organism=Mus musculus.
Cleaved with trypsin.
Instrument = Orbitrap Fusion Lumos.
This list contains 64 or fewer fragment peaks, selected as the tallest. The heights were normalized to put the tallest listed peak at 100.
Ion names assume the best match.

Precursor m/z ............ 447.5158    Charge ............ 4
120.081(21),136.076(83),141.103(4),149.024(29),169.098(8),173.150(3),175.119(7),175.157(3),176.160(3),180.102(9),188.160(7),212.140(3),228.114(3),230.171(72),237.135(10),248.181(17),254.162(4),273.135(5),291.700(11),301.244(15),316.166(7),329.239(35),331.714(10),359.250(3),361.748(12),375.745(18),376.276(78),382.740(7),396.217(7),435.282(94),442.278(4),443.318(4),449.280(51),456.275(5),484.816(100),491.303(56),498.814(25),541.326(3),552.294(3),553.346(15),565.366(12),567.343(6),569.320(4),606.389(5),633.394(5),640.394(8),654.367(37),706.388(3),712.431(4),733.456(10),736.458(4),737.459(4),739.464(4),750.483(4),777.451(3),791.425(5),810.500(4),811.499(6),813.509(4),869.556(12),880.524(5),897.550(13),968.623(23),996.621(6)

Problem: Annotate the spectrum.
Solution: y1 at 376.276 | y2 at 491.303 | y3 at 654.367 | y4 at 791.425 | y4^2 at 396.217 | b1 at 329.239 | b3^2 at 291.700 | b5 at 750.483 | b5^2 at 375.745 | b6 at 897.550 | b6^2 at 449.280 | b7 at 996.621 | b7^2 at 498.814 | b8^2 at 567.343 | b10^2 at 706.388 | y1-NH3 at 359.250 | b3-NH3 at 565.366 | b4-NH3^2 at 331.714 | b5-NH3 at 733.456 | b6-NH3 at 880.524 | a1 at 301.244 | a6 at 869.556 | a7 at 968.623 | int. PA-CO at 141.103 | int. PA at 169.098 | int. VH at 237.135 | int. PR at 254.162 | int. PAF at 316.166 | int. PAFVH at 552.294 | int. PRPAF at 569.320 | immonium F at 120.081 | immonium Y at 136.076 | intact tag at 230.171

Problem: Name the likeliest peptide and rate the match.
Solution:
#1 (+229.16)-VPRPAFVHYDK(+229.16) [very high]

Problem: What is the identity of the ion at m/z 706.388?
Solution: At m/z 706.388 the ion is b10^2, which denotes the first 10 residues (VPRPAFVHYD), charge 2+.

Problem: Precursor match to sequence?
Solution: Using the theoretical m/z of 447.5147, one obtains an error of +2.5 ppm.